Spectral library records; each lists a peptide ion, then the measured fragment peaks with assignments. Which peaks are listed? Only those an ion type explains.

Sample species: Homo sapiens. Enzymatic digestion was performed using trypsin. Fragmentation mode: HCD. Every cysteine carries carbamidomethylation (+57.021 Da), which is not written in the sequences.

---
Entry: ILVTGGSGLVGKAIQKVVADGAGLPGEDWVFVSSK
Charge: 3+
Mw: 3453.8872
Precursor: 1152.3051
masses: [129.103, 199.181, 201.123, 227.176, 234.145, 257.161, 314.208, 321.177, 326.244, 399.152, 420.245, 427.291, 484.316, 567.313, 585.232, 625.804, 666.381, 667.381, 684.298, 685.391, 780.459, 798.475, 802.505, 802.995, 811.499, 852.462, 861.032, 861.536, 879.532, 896.565, 897.545, 954.070, 954.573, 967.490, 982.595, 1018.113, 1046.613, 1047.120, 1094.642, 1103.160, 1103.655, 1146.626, 1250.607, 1266.775, 1279.704, 1302.225, 1363.684, 1394.837, 1395.839, 1420.714, 1514.812, 1548.775, 1734.831]
heights: [6, 27, 5, 50, 6, 2, 4, 20, 11, 9, 7, 6, 2, 21, 5, 8, 6, 7, 6, 3, 4, 10, 4, 4, 16, 11, 4, 7, 3, 5, 12, 8, 15, 4, 4, 6, 4, 6, 2, 16, 27, 4, 100, 11, 3, 3, 5, 5, 8, 16, 4, 10, 6]
annotation: ["y1-H2O", "a2", "internal VT", "b2", "y2", "internal QK", "internal LVT", "y3", "b3", "internal PGED", "y4", "b4", "b5", "y5", "internal PGEDW", "y11(2+)", "y6", "b8-H2O", "internal PGEDWV", "b8", "b9-H2O", "b9", "b17-H2O(2+)", "b17-NH3(2+)", "b17(2+)", "y7", "b18(2+)", "b18(2+) isotope", "b10-H2O", "b19(2+)", "b10", "b20(2+)", "b11", "y8", "b21(2+)", "b22(2+)", "b23(2+)", "b23(2+) isotope", "b24-NH3(2+)", "b24(2+)", "b24(2+) isotope", "p-NH3(3+)", "y11", "b14", "y25(2+)", "b28(2+)", "y12", "b15", "b15 isotope", "y13", "y31(2+)", "y15", "y17"]
Match confidence: secure

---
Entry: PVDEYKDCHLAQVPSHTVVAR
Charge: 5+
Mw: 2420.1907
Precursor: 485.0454
masses: [110.071, 136.076, 169.133, 173.128, 175.118, 197.128, 200.103, 201.123, 245.078, 246.155, 312.153, 332.697, 341.703, 345.224, 382.159, 385.219, 413.205, 419.861, 424.739, 433.745, 441.196, 443.535, 444.291, 481.440, 481.641, 481.843, 482.047, 483.279, 525.604, 538.795, 545.339, 563.956, 572.739, 582.830, 606.654, 629.284, 664.797, 728.830, 769.434, 778.359, 848.480, 866.481]
heights: [95, 29, 59, 9, 13, 28, 34, 12, 11, 13, 28, 19, 26, 38, 18, 16, 8, 10, 26, 100, 31, 15, 42, 16, 30, 26, 25, 22, 8, 19, 83, 15, 76, 22, 9, 10, 20, 35, 13, 17, 12, 87]
annotation: ["Imm-H", "Imm-Y", "a2", "internal TV-CO", "y1", "b2", "internal AQ", "internal TV", "internal DE", "y2", "b3", "y6-H2O(2+)", "y6(2+)", "y3", "b9(3+)", "y7(2+)", "a4", "b10(3+)", "y8-H2O(2+)", "y8(2+)", "b4", "b11(3+)", "y4", "p-H2O(5+)", "p-NH3(5+)", "p-NH3(5+) isotope", "p-NH3(5+) 2nd isotope", "y9(2+)", "y14(3+)", "y10-NH3(2+)", "y5", "y15(3+)", "b9(2+)", "y11(2+)", "y16(3+)", "b10(2+)", "b11(2+)", "b12(2+)", "y7", "b13(2+)", "y8-H2O", "y8"]
Match confidence: secure